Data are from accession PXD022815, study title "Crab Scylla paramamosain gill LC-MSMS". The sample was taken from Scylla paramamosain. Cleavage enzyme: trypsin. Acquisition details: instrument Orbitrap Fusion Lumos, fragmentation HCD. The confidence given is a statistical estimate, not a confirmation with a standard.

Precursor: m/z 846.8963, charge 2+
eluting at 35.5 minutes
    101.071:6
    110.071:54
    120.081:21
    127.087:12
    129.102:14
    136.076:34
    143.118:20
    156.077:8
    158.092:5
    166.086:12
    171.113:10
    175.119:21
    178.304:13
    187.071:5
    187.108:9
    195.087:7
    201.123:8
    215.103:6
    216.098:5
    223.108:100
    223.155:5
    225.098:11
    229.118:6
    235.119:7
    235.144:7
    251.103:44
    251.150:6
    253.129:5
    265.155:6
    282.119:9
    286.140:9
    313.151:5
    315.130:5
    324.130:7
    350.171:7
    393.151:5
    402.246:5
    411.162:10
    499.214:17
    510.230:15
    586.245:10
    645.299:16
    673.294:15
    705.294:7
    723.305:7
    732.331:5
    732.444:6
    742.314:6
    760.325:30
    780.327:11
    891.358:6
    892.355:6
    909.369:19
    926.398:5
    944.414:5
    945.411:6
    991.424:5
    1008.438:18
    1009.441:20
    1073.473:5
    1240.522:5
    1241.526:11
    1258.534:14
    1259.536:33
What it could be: {"SYVEGHSPSQADVAVF": "almost certain"}
PTMs: none
Mass error: -0.6 ppm
Organism: Scylla paramamosain
Observed mass: 1691.778 Da
Peptide ends: one end was not made by the enzyme
Stretches of unproven order: S1-Y2, E4-H6, P8-S9, Q10-D12, V13-A14
Interpreted peaks: a2 223.11; imm H 110.07; b2 251.10; imm Y 136.08; b7 760.33; imm F 120.08; int. VA-28 143.12; int. PSQAD 499.21; a6 645.30; b6 673.29; b12 1258.53; y1 166.09; int. HS 225.10; int. EGHS 411.16; int. VA 171.11; int. DV-28 187.11; int. VEG 286.14; int. GHS 282.12; int. VE-28 201.12; int. GH 195.09; b3 350.17; int. EGH 324.13; int. VE 229.12; y2 265.16; int. DV 215.10; b7-18 742.31; imm Q 101.07; b9 isotope 945.41; a7 732.33; int. SQ 216.10; int. QAD 315.13; int. EG 187.07; b9 944.41; b12-18 1240.52; int. PSQ 313.15; b9-18 926.40